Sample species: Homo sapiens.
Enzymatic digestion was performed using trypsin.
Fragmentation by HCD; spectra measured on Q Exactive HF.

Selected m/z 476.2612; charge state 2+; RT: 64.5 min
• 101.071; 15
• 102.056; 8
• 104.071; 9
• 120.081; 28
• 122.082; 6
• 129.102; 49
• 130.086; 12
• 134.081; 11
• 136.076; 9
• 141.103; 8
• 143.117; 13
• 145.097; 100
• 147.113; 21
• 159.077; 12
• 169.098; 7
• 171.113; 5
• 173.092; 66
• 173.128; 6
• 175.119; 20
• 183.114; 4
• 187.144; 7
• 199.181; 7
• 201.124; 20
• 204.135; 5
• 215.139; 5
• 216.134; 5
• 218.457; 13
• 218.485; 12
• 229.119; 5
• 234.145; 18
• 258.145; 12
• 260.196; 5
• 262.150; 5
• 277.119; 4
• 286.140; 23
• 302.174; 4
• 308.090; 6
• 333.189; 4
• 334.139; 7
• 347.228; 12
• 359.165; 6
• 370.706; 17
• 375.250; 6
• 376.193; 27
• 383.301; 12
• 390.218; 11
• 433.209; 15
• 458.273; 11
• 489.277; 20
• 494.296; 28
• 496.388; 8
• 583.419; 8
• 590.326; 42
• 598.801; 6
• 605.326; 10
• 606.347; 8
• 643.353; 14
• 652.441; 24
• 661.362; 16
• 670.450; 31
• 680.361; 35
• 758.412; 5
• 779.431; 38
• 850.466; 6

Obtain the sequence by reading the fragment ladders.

Precursor (2+) at m/z 476.2612: neutral mass 950.508 Da.

The y ions, taken from the C-terminus, build up from water plus a proton (19.018):
y1 147.113: +128.095 = K
y2 234.145: +87.032 = S
y3 347.228: +113.083 = L/I
y4 494.296: +147.068 = F
y5 680.361: +186.065 = E(+57.02)
y6 779.431: +99.070 = V
y7 850.466: +71.035 = A
The gap from the last y ion to the whole peptide (MH+) is 101.05, which corresponds to T

The sequence assigned to this spectrum is TAVE(+57.02)FLSK, and its computed mass is 950.507 Da. The steps do not tell L from I, so the letters chosen there are not shown by the ladders.

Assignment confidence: highly likely
Fragment ions:
147.113 y1 +K
234.145 y2 +S
347.228 y3 +L
494.296 y4 +F
680.361 y5 +E(+57.02)
779.431 y6 +V
390.218 y6^2+
850.466 y7 +A
173.092 b2 +TA
129.102 y1-18
130.086 y1-17
216.134 y2-18
145.097 a2
433.209 int(VE(+57.02)F)
120.081 imm(F)